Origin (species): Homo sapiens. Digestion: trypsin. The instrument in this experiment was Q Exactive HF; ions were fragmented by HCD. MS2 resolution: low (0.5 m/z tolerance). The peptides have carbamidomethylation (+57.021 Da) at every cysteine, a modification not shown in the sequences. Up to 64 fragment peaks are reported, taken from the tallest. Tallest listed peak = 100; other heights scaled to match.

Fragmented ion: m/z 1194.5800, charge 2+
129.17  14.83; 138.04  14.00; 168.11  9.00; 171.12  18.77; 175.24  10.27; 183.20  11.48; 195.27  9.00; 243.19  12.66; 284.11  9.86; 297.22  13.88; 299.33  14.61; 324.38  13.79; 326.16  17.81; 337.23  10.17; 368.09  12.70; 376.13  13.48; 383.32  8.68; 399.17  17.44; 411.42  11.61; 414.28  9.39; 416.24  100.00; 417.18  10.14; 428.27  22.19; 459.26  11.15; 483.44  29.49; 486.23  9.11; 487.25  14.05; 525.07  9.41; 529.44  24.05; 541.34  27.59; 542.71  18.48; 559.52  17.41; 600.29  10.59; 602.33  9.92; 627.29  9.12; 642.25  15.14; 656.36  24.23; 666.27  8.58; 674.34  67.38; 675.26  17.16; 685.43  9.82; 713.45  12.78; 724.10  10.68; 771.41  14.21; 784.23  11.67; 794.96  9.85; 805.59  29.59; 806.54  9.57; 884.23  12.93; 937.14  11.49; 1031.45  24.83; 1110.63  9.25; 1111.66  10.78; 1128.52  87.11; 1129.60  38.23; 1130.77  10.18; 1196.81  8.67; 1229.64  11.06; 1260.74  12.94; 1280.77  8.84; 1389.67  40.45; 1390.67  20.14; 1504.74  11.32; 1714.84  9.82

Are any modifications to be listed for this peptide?
Nope.

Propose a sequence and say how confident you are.
- KGLEMDPIDCTPPEYILPGSR - 99%

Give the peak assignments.
168.11 is b(2)-H2O; 175.24 is y(1); 299.33 is b(3); 399.17 is y(4)-NH3; 411.42 is b(4)-NH3; 416.24 is y(4); 417.18 is y(4)+i; 428.27 is b(4); 529.44 is y(5); 541.34 is b(5)-H2O; 559.52 is b(5); 642.25 is y(6); 656.36 is b(6)-H2O; 674.34 is b(6); 675.26 is b(6)+i; 771.41 is b(7); 805.59 is y(7); 806.54 is y(7)+i; 884.23 is b(8); 1031.45 is y(9); 1110.63 is y(10)-H2O; 1111.66 is y(10)-NH3; 1128.52 is y(10); 1129.60 is y(10)+i; 1229.64 is y(11); 1260.74 is b(11); 1389.67 is y(12); 1390.67 is y(12)+i; 1504.74 is y(13); 1714.84 is y(15)

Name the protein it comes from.
Clustered mitochondria protein homolog (CLUH, O75153), residues 175 to 195.

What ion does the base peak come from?
Identity of m/z 416.24: y(4) - the last 4 residues (PGSR), charge 1+.

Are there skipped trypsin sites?
Yes: after K1 (1 in all).